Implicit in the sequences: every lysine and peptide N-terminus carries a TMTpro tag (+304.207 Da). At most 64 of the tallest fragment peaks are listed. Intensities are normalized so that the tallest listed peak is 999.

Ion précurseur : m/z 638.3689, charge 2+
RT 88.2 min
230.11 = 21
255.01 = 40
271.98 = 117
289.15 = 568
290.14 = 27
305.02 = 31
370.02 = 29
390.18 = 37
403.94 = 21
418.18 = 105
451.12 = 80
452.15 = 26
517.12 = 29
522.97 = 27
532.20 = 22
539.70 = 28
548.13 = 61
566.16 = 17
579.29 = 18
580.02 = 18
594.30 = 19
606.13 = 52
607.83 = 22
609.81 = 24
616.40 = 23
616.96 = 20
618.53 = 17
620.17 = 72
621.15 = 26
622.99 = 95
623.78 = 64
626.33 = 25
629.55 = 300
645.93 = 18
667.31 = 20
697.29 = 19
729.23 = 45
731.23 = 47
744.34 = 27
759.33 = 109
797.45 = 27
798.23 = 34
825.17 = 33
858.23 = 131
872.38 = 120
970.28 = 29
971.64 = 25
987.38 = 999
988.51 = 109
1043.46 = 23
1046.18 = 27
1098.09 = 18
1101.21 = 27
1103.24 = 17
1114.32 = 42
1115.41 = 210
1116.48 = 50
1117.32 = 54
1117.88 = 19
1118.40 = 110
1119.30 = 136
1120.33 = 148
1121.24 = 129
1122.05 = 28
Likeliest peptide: INNIIDNR
Certainty: 0.99
Mods: only the fixed ones
Molecular formula: C48[13C]7H95N15[15N]2O17
Error: -2.7 ppm
Explained intensity: 55%
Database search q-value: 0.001
Precursor neutral mass: 1274.723 Da
Residues whose order the peaks leave open: N3-I4, N7-R8
Fragment annotation: y2-17 271.98, y2 289.15, a1 390.18, y3 403.94, b1 418.18, y4 517.12, b2 532.20, parent-18^2 629.55, y6 744.34, b4 759.33, y7 858.23, b5 872.38, b6-17 970.28, b6 987.38, b6+i 988.51

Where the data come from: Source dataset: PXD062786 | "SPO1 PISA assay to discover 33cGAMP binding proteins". Sample organism: Bacillus phage SPO1. Recorded for this sample: material: phage-infected cell lysate; extract: soluble protein after heat treatment (PISA); multiplexed conditions: buffer control, 3′3′-cGAMP 200 µM, 3′3′-cGG 200 µM; heat gradient 48–58 °C. The digestion used trypsin. The peptide ions were fragmented by CID; the mass spectrometer was Orbitrap Eclipse. Fragments were measured at unit resolution, so match them within 0.5 m/z.